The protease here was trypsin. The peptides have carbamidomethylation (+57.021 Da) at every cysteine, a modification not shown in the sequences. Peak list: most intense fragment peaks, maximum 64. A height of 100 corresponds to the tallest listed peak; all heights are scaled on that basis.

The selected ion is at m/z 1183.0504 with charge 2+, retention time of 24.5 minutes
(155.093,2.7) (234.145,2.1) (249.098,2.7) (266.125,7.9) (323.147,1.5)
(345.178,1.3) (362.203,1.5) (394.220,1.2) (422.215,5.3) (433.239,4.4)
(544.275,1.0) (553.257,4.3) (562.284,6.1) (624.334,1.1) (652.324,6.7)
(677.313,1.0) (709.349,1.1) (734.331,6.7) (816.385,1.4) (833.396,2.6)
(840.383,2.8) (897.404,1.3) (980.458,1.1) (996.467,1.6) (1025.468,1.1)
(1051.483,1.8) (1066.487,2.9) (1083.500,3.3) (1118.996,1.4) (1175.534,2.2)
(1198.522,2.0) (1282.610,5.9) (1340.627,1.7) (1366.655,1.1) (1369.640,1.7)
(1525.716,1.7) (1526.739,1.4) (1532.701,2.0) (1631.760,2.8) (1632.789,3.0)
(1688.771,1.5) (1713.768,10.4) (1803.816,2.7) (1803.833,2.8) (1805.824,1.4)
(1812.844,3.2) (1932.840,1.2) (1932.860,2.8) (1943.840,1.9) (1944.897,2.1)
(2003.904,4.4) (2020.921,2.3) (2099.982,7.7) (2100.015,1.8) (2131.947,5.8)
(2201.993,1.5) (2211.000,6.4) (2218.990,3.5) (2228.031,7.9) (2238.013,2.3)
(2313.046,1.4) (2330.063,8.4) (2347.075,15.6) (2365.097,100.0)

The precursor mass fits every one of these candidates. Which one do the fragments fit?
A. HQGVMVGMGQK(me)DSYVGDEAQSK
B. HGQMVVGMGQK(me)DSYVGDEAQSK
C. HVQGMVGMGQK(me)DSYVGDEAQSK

Option A, HQGVMVGMGQK(me)DSYVGDEAQSK.

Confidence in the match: highly likely
Matched peaks: y2 at 234.145 | b2-NH3 at 249.098 | b2 at 266.125 | b3 at 323.147 | y3-NH3 at 345.178 | y3 at 362.203 | a4 at 394.220 | b4 at 422.215 | y4 at 433.239 | y5-H2O at 544.275 | b5 at 553.257 | y5 at 562.284 | a6 at 624.334 | b6 at 652.324 | y6 at 677.313 | b7 at 709.349 | y7 at 734.331 | b15 2+ at 816.385 | y8 at 833.396 | b8 at 840.383 | b9 at 897.404 | y9 at 996.467 | b10 at 1025.468 | b20 2+ at 1066.487 | y10 at 1083.500 | y11 at 1198.522 | b12 at 1282.610 | y12 at 1340.627 | b13 at 1369.640 | y14 at 1525.716 | b14 at 1532.701 | b15 at 1631.760 | b16 at 1688.771 | y16 at 1713.768 | b17 at 1803.816 | y17 at 1812.844 | b18 at 1932.860 | b19 at 2003.904 | y20 at 2099.982 | b20 at 2131.947 | y21-NH3 at 2211.000 | b21 at 2218.990 | y21 at 2228.031 | precursor at 2365.097